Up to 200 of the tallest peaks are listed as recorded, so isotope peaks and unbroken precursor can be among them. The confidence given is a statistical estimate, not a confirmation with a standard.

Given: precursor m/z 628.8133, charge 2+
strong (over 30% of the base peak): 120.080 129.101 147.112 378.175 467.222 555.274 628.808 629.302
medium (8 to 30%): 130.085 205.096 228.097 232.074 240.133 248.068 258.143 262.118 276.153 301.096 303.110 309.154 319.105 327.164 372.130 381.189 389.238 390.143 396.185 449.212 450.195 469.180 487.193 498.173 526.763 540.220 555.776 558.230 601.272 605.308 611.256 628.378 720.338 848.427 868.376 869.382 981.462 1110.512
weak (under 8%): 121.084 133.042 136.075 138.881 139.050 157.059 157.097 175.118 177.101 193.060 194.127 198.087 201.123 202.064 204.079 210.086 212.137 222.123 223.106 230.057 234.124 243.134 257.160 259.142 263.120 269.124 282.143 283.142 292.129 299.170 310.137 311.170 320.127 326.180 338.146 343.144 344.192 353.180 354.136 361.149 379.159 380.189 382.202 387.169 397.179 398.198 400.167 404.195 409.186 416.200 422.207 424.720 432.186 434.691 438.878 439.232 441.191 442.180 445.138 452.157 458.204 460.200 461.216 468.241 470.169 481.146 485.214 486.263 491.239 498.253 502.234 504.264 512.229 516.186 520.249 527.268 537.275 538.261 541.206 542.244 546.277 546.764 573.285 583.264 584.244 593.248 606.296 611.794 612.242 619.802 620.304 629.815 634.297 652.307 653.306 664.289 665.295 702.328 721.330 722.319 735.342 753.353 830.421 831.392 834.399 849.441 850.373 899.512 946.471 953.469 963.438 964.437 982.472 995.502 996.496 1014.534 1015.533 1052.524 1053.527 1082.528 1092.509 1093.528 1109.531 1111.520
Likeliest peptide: FGGFKDTDLEK
Assignment confidence: 0.99
Formula: C57H85N13O19 | Monoisotopic mass: 1255.6085 Da | Mass error: +2.8 ppm | Explained intensity: 44% | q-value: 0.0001 | Source protein: FACT complex subunit SSRP1-A (hmg-4, P41848) | Protein positions: 73-83 | Species: Caenorhabditis elegans | Precursor neutral mass: 1255.612 Da
Fragment assignments: 120.080 [imm. F]; 121.084 [imm. F 13C]; 129.101 [y1-H2O]; 130.085 [y1-NH3]; 147.112 [y1]; 177.101 [a2]; 205.096 [b2]; 234.124 [a3]; 258.143 [y2-H2O]; 262.118 [b3]; 263.120 [b3 13C]; 276.153 [y2]; 381.189 [a4]; 389.238 [y3]; 409.186 [b4]; 416.200 [y7-NH3 2+]; 424.720 [y7 2+]; 434.691 [b8 2+]; 460.200 [KDTD internal]; 491.239 [b9 2+]; 498.253 [y8 2+]; 504.264 [y4]; 520.249 [b5-NH3]; 526.763 [y9 2+]; 527.268 [y9 2+ 13C]; 537.275 [b5]; 546.277 [y10-H2O 2+]; 546.764 [y10-NH3 2+]; 555.274 [y10 2+]; 555.776 [y10 2+ 13C]; 605.308 [y5]; 619.802 [parent-H2O 2+]; 620.304 [parent-H2O 2+ 13C]; 628.808 [parent 2+]; 634.297 [b6-H2O]; 652.307 [b6]; 653.306 [b6 13C]; 702.328 [y6-H2O]; 720.338 [y6]; 735.342 [b7-H2O]; 753.353 [b7]; 830.421 [y7-H2O]; 831.392 [y7-NH3]; 848.427 [y7]; 850.373 [b8-H2O]; 868.376 [b8]; 869.382 [b8 13C]; 953.469 [a9]; 963.438 [b9-H2O]; 964.437 [b9-H2O 13C]; 981.462 [b9]; 982.472 [b9 13C]; 995.502 [y8]; 1052.524 [y9]; 1053.527 [y9 13C]; 1092.509 [b10-H2O]; 1109.531 [y10]; 1110.512 [b10]; 1111.520 [b10 13C]

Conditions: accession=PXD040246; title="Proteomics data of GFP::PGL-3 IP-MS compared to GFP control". Sample organism: Caenorhabditis elegans. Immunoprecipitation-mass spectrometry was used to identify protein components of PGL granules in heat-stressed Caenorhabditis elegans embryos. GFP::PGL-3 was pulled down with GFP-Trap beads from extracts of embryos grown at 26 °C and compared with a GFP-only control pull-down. Conditions of this sample: material: embryos; treatment: heat stress (26 °C); extract: GFP-Trap immunoprecipitation. Peptides were generated by digestion with trypsin. Fragmentation was carried out by HCD, with Orbitrap Exploris 480 as the instrument.